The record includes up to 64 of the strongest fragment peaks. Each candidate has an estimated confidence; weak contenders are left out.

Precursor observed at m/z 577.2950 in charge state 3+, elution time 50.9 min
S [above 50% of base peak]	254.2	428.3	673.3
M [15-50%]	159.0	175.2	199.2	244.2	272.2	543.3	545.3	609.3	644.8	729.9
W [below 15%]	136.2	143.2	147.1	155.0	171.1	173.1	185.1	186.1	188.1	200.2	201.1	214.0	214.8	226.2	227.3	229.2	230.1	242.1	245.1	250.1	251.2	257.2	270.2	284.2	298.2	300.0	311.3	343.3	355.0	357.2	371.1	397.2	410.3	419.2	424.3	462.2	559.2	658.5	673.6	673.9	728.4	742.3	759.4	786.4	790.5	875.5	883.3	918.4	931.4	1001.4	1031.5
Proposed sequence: ASLLGAGAASTATDDPRR
Match probability: 99%
Could also be: none
Mods: none; Chemical formula: C70H120N24O27; Error: -7.1 ppm; Matched intensity: 61%; Cleavages seen: 12 of 17; From protein: Rho GDP-dissociation inhibitor (AB1Y20_002617, A0AB34J9T0); Protein positions: 48-65; Taxon: Prymnesium parvum; Observed mass: 1728.863 Da
Annotated peaks: y1 175.2; y3 428.3; y3(2+) 214.8; y4 543.3; y5 658.5; y6 759.4; y8 931.4; y10(2+) 545.3; y12(2+) 609.3; y13(2+) 644.8; y14(2+) 673.3; y15(2+) 729.9; y16(2+) 786.4; b2 159.0; b3 272.2; y3-18 410.3; y6-17 742.3; b3-18 254.2; b5-18 424.3; a3 244.2

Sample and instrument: The sample material stems from Prymnesium parvum. Recorded for this sample: strain: 12B1; material: lyophilized cell pellet; extract: tryptic peptides (urea/SDS lysate). Proteins were proteolysed with trypsin. The instrument in this experiment was Orbitrap Fusion; ions were fragmented by HCD. Fragments were measured at unit resolution, so match them within 0.5 m/z.